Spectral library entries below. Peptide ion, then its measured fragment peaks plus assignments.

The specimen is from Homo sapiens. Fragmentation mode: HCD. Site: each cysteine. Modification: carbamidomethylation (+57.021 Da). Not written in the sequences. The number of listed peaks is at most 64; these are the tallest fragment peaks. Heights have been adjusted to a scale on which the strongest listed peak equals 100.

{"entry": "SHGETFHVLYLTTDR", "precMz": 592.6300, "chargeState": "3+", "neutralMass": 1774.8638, "peaks": [[110.072, 100, "H immonium"], [120.082, 18, "F immonium"], [129.103, 22], [130.066, 9], [130.087, 4], [136.076, 42, "Y immonium"], [147.113, 13], [158.093, 6, "y(1)-NH3"], [159.079, 5], [159.092, 76], [167.093, 6, "HG-CO internal"], [169.134, 4], [175.120, 32, "y(1)"], [183.113, 5], [187.087, 12], [195.088, 27, "HG internal"], [201.124, 4], [221.085, 4], [225.099, 43, "b(2)"], [226.156, 10], [232.062, 5], [239.096, 18], [244.167, 60], [249.160, 9], [285.012, 24], [285.136, 5, "FH internal"], [289.163, 16], [294.153, 5], [299.063, 18], [299.141, 5], [355.072, 92], [355.156, 5], [372.151, 5], [373.084, 5], [384.677, 19], [388.232, 17], [391.195, 12, "y(3)"], [398.625, 5], [398.674, 79, "b(7)++"], [415.036, 6], [445.148, 5], [448.208, 37, "b(8)++"], [492.244, 28, "y(4)"], [504.751, 14, "b(9)++"], [563.624, 5, "y(14)+++"], [574.313, 13], [605.328, 34, "y(5)"], [619.287, 10], [641.276, 20, "b(6)-H2O"], [659.283, 38, "b(6)"], [660.713, 5], [671.318, 12], [724.357, 18], [768.393, 70, "y(6)"], [776.395, 19, "y(13)++"], [796.335, 17, "b(7)"], [802.237, 5], [818.380, 4], [881.475, 78, "y(7)"], [905.401, 9], [934.510, 5], [980.541, 33, "y(8)"], [1148.557, 9], [1204.546, 18]]}
Confidence: very strong, 99%

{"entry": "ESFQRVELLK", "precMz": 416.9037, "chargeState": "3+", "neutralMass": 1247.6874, "peaks": [[102.055, 14, "a(1)"], [116.071, 13], [120.081, 100, "F immonium"], [126.055, 20], [128.107, 5], [129.103, 77, "y(1)-H2O"], [130.086, 29, "y(1)-NH3"], [136.076, 9], [143.081, 12], [147.113, 55, "y(1)"], [154.050, 11], [157.097, 12], [157.134, 9], [159.092, 10], [159.113, 11], [161.092, 13], [171.077, 34], [173.129, 13], [175.119, 22], [187.108, 6], [187.144, 6, "y(3)++"], [189.087, 41, "a(2)"], [197.128, 6], [199.072, 10, "b(2)-H2O"], [199.181, 11], [201.124, 23, "VE-CO internal"], [203.102, 5], [207.113, 19], [215.139, 12, "EL-CO internal"], [217.082, 17, "b(2)"], [229.118, 6, "VE internal"], [243.134, 16, "EL internal"], [260.197, 25, "y(2)"], [272.172, 6], [288.203, 11], [300.121, 6], [356.219, 8, "ELL internal"], [373.281, 12, "y(3)"], [379.251, 28, "y(6)++"], [401.287, 15], [404.230, 7], [407.246, 6], [434.767, 25, "y(7)-NH3++"], [437.741, 10], [443.280, 36, "y(7)++"], [484.312, 5, "y(4)-H2O"], [494.281, 6], [498.306, 5, "RVEL internal"], [499.297, 10], [502.322, 11, "y(4)"], [514.371, 24], [516.815, 17, "y(8)++"], [562.290, 14], [601.397, 5, "y(5)"], [615.408, 23], [616.403, 7], [626.362, 6], [630.298, 6, "b(5)-H2O"], [632.340, 16], [643.415, 34], [675.374, 23], [733.390, 13], [739.448, 6], [886.518, 6]]}
Confidence: very strong, 99%

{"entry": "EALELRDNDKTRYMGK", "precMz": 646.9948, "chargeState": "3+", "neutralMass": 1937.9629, "peaks": [[101.071, 6], [102.055, 25, "a(1)"], [110.071, 19], [129.102, 66, "y(1)-H2O"], [130.050, 9], [130.086, 14, "y(1)-NH3"], [136.076, 14, "Y immonium"], [137.116, 60], [147.076, 16], [147.113, 14, "y(1)"], [155.081, 21], [173.092, 46, "a(2)"], [173.128, 9], [183.076, 22, "b(2)-H2O"], [186.123, 10, "y(2)-H2O"], [187.143, 10], [200.102, 6], [201.087, 35, "b(2)"], [201.123, 9], [204.134, 17, "y(2)"], [215.139, 20, "LE-CO internal"], [235.093, 17], [243.133, 19, "LE internal"], [248.147, 6], [263.087, 7], [296.160, 9, "b(3)-H2O"], [387.166, 6], [405.179, 15], [442.244, 27, "y(7)++"], [499.592, 6], [548.274, 7], [556.780, 10, "y(9)++"], [580.300, 11, "y(14)+++"], [598.293, 10], [603.978, 9, "y(15)+++"], [604.305, 13], [634.987, 14], [635.318, 30], [640.990, 100, "precursor-H2O+++"], [684.834, 8], [740.368, 10, "y(12)-NH3++"], [748.884, 25, "y(12)++"], [755.384, 25, "y(6)"], [777.494, 7], [782.475, 16], [804.400, 8, "y(13)-H2O++"], [804.899, 12, "y(13)-NH3++"], [805.901, 12], [809.419, 9, "b(7)-H2O"], [813.405, 27, "y(13)++"], [827.428, 6, "b(7)"], [856.413, 8], [860.407, 16], [861.430, 11, "y(14)-NH3++"], [869.947, 41, "y(14)++"], [871.431, 7], [883.473, 12, "y(7)"], [887.929, 12, "b(15)-H2O++"], [896.938, 20, "b(15)++"], [905.465, 14, "y(15)++"], [905.956, 19], [1031.473, 8], [1038.481, 15, "b(9)-H2O"], [1056.493, 11, "b(9)"]]}
Confidence: very strong, 99%

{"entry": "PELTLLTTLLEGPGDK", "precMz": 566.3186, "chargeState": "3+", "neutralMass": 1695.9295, "peaks": [[129.102, 6, "y(1)-H2O"], [130.086, 4, "y(1)-NH3"], [147.113, 6, "y(1)"], [167.081, 6], [185.092, 7], [187.144, 14, "LT-CO internal"], [197.128, 5, "LT-H2O internal"], [199.108, 9, "a(2)"], [199.180, 7, "LL-CO internal"], [215.139, 16, "LT internal"], [227.102, 22, "b(2)"], [227.175, 5, "LL internal"], [243.134, 6, "EL internal"], [244.129, 4, "y(2)-H2O"], [244.165, 4], [262.139, 7, "y(2)"], [270.108, 10, "PGD internal"], [284.009, 4], [298.176, 5], [310.213, 7, "LTL-H2O internal"], [319.161, 5, "y(3)"], [327.130, 15, "GPGD internal"], [328.222, 5, "LTL internal"], [334.204, 4], [340.187, 25, "b(3)"], [375.723, 13], [398.204, 5, "y(4)-H2O"], [411.260, 4], [412.249, 5], [416.213, 35, "y(4)"], [417.244, 29], [423.223, 19, "b(4)-H2O"], [426.246, 22], [441.234, 15, "b(4)"], [455.224, 8, "y(5)-H2O"], [459.786, 10], [473.235, 100, "y(5)"], [482.789, 6], [526.323, 11, "a(5)"], [536.308, 23, "b(5)-H2O"], [554.318, 44, "b(5)"], [554.644, 5], [584.267, 27, "y(6)-H2O"], [602.278, 75, "y(6)"], [619.343, 5], [637.353, 5], [639.409, 9, "a(6)"], [649.392, 8, "b(6)-H2O"], [667.402, 24, "b(6)"], [685.264, 5], [715.361, 99, "y(7)"], [719.446, 5], [720.381, 4], [732.429, 5], [750.439, 17, "b(7)-H2O"], [768.448, 4, "b(7)"], [828.445, 26, "y(8)"], [833.474, 19], [851.487, 20, "b(8)-H2O"], [869.498, 6, "b(8)"], [929.493, 16, "y(9)"], [964.569, 6, "b(9)-H2O"], [994.522, 8], [1030.540, 8, "y(10)"]]}
Confidence: very strong, 99%

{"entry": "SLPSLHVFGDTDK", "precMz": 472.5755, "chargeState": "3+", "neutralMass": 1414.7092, "peaks": [[110.071, 10, "H immonium"], [120.080, 5, "F immonium"], [128.107, 5], [129.102, 6, "y(1)-H2O"], [130.086, 7, "y(1)-NH3"], [147.112, 9, "y(1)"], [157.096, 3, "PS-CO internal"], [162.102, 2], [167.081, 6, "PS-H2O internal"], [173.128, 100, "a(2)"], [185.091, 5, "PS internal"], [190.097, 2], [201.122, 12, "b(2)"], [204.123, 2], [209.139, 4, "HV-CO internal"], [217.080, 1, "DT internal"], [218.120, 2], [219.148, 2], [223.154, 2, "LH-CO internal"], [226.117, 2], [237.133, 8, "HV internal"], [251.149, 5, "LH internal"], [262.138, 5, "y(2)"], [267.654, 2], [280.164, 4, "b(3)-H2O"], [298.175, 2, "b(3)"], [302.160, 2], [320.122, 2, "FGD internal"], [320.170, 3, "SLH-H2O internal"], [338.180, 5, "SLH internal"], [345.176, 2, "y(3)-H2O"], [348.165, 4], [350.217, 3, "LHV internal"], [363.185, 16, "y(3)"], [366.176, 5], [405.870, 5, "y(11)+++"], [407.238, 8], [417.223, 2], [427.211, 2], [435.233, 18, "PSLH internal"], [437.248, 3, "SLHV internal"], [459.717, 11, "y(8)++"], [478.209, 2, "y(4)"], [506.306, 4], [516.267, 2], [516.759, 1], [517.217, 1], [534.301, 9, "PSLHV internal"], [535.234, 13, "y(5)"], [536.193, 2], [556.250, 3], [559.776, 5, "y(10)++"], [564.765, 2], [599.299, 2, "y(11)-H2O++"], [608.301, 11, "y(11)++"], [664.286, 3, "y(6)-H2O"], [681.367, 2, "PSLHVF internal"], [682.300, 33, "y(6)"], [763.357, 1, "y(7)-H2O"], [772.323, 2], [781.369, 16, "y(7)"], [853.419, 2], [918.427, 7, "y(8)"], [1031.510, 2, "y(9)"]]}
Confidence: very strong, 99%